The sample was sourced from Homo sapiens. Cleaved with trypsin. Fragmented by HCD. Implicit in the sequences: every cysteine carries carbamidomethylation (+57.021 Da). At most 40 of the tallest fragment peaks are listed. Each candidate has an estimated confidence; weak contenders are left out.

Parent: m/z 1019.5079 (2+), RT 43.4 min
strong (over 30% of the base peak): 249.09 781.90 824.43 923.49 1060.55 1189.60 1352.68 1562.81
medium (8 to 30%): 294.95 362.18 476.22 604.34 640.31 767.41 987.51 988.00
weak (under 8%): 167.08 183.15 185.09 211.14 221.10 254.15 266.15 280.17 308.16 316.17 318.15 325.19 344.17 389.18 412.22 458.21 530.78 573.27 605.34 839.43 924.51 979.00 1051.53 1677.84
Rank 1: M(+15.99)TINPIYEHVGYTTLNR
ID confidence: almost certain
Could also be: none close
Mods: oxidation on M1
Elemental formula: C90H140N24O28S
Explained intensity: 77%
Bond coverage: 10 of 16
Protein match: N-chimaerin (CHN1, P15882)
Species: Homo sapiens
Precursor neutral mass: 2037.001 Da
Stretches of unproven order: M1-T2, I6-Y7, T13-R17
Explained peaks:
183.15: int. PI-CO
185.09: b2-CH4SO
211.14: int. PI
221.10: a2
249.09: b2
325.19: int. INP
344.17: b3-H2O
362.18: b3
412.22: b4-CH4SO
458.21: b4-H2O
476.22: b4
530.78: y9^2
573.27: b5
604.34: y5
640.31: int. PIYEH
767.41: y6
781.90: y13^2
824.43: y7
923.49: y8
987.51: precursor-CH4SO^2
1051.53: b9-CH4SO
1060.55: y9
1189.60: y10
1562.81: y13